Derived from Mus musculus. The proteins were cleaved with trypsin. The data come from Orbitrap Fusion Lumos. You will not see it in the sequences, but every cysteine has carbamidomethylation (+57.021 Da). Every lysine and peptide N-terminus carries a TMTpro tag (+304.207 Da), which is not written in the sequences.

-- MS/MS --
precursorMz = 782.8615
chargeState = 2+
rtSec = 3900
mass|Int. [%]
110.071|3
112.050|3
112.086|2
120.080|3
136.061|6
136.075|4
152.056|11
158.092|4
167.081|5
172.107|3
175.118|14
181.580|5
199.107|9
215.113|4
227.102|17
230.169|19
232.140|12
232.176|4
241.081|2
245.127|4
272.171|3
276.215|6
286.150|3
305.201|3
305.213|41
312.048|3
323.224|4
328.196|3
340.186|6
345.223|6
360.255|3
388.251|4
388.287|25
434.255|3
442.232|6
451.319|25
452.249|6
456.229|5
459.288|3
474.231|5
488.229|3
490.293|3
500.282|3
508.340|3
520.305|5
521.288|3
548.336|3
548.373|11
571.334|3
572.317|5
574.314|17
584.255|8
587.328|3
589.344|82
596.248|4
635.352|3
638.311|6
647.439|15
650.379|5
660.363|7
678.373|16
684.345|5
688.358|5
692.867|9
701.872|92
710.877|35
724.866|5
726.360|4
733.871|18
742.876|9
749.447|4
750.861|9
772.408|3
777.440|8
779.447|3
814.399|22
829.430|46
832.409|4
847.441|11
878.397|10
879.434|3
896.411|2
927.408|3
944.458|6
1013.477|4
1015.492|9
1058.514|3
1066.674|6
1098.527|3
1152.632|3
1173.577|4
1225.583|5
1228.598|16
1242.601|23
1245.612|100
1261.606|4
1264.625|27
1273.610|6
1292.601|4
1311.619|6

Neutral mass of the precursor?
The neutral mass is 1563.708 Da, from (m/z − 1.00728) × 2.

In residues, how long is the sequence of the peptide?
The peptide has 12 residues.

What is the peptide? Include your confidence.
M(ox)ADGGGS(ph)PFLGR
Estimated confidence: firm, 99%

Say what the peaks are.
112.086 [immonium R-NH3], 120.080 [immonium F], 158.092 [y1-NH3], 175.118 [y1], 215.113 [y2-NH3], 232.140 [y2], 305.213 [whole tag], 328.196 [y3-NH3], 345.223 [y3], 452.249 [b1], 459.288 [b2-CH4SO], 572.317 [y5-NH3], 574.314 [b3-CH4SO], 589.344 [y5], 638.311 [b3], 688.358 [b5-CH4SO], 733.871 [precursor-H3PO4++], 750.861 [precursor-CH4SO++], 772.408 [y8-H3PO4], 829.430 [y9-H3PO4], 878.397 [b7-H3PO4], 927.408 [y9], 944.458 [y10-H3PO4], 1015.492 [y11-H3PO4]

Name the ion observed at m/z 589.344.
The peak at m/z 589.344 is the ion y5, which here means the last 5 residues (PFLGR), charge 1+.